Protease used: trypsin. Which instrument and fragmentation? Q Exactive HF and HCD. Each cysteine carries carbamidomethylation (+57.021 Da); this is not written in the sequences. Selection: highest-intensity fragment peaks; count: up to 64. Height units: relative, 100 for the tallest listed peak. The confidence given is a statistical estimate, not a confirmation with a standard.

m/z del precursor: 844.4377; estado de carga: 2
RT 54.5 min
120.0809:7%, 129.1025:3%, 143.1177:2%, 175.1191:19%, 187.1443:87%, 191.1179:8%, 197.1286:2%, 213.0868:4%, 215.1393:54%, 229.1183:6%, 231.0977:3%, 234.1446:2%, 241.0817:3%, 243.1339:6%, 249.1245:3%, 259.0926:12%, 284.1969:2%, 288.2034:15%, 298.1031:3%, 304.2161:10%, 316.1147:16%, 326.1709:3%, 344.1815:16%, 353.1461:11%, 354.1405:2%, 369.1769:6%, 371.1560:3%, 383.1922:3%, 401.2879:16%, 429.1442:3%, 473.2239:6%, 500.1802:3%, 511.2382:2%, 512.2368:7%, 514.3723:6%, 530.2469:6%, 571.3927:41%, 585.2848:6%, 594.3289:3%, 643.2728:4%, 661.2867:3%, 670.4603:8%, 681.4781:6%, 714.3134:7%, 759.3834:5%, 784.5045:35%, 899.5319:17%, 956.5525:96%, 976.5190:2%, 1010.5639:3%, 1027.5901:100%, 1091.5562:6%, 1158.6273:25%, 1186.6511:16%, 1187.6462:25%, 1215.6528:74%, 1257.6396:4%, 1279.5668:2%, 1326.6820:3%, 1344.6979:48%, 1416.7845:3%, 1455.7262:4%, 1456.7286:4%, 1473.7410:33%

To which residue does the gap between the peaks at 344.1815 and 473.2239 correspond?
Gap of 129.0424 observed, consistent with residue mass 129.0426 for glutamate (E).

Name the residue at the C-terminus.
Arginine [R].

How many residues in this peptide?
Peptide length = 16 residues.

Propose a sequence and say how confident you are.
TLEEGMAGDNVGLLLR
P(correct): 99%

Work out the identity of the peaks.
y1+ at 175.1191, a2+ at 187.1443, b2-H2O+ at 197.1286, b2+ at 215.1393, internal EE-CO at 231.0977, internal EE-H2O at 241.0817, internal LE at 243.1339, internal EE at 259.0926, internal GLL at 284.1969, y2+ at 288.2034, internal EEG-H2O at 298.1031, internal EEG at 316.1147, b3-H2O+ at 326.1709, b3+ at 344.1815, y3+ at 401.2879, b4+ at 473.2239, b5-H2O+ at 512.2368, y4+ at 514.3723, b5+ at 530.2469, y5+ at 571.3927, b6-H2O+ at 643.2728, b6+ at 661.2867, y6+ at 670.4603, b7-H2O+ at 714.3134, y7+ at 784.5045, y8+ at 899.5319, y9+ at 956.5525, y10-NH3+ at 1010.5639, y10+ at 1027.5901, y11+ at 1158.6273, y12+ at 1215.6528, y13-H2O+ at 1326.6820, y13+ at 1344.6979, y14-H2O+ at 1455.7262, y14-H2O+ iso1 at 1456.7286, y14+ at 1473.7410

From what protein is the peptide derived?
Elongation factor Tu (tuf, P74227), residues 265 to 280.

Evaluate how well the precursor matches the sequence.
With a calculated m/z of 844.4378, the error comes to -0.1 ppm.